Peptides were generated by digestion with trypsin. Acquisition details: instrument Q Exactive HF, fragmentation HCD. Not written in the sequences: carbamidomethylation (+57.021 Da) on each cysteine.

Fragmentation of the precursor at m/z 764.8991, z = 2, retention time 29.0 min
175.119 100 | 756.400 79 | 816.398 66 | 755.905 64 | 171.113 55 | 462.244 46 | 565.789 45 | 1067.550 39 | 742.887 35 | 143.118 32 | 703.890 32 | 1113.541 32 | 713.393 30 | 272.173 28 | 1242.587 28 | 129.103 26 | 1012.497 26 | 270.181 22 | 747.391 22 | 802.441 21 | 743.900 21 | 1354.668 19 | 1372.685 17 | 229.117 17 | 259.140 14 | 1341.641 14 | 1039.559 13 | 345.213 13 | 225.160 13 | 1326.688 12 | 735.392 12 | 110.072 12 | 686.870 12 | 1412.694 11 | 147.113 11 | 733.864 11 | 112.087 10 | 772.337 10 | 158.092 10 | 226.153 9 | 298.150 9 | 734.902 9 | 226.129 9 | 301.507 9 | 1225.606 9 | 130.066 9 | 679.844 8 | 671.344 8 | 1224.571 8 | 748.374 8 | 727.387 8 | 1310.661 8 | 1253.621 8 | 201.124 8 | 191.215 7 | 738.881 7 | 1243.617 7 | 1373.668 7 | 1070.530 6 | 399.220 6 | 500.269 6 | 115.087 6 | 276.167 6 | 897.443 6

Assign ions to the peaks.
Imm-R-NH3 112.09
a2 143.12
y1-NH3 158.09
b2 171.11
y1 175.12
int. VE-CO 201.12
int. VE 229.12
y2-NH3 259.14
b3 270.18
y2 276.17
b4 399.22
y3 462.24
b5 500.27
y9 2+ 565.79
y11 2+ 679.84
b7 713.39
y6 816.40
y8-NH3 1012.50
b10 1067.55
y9-NH3 1113.54
y10-NH3 1242.59
b11 1253.62
y11-NH3 1341.64
b12 1354.67
y12-NH3 1412.69

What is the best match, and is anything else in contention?
VAVETGRPQEWTR
Confidence: confident

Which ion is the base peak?
m/z 175.119 corresponds to y1, i.e. the last residue (R), charge 1+.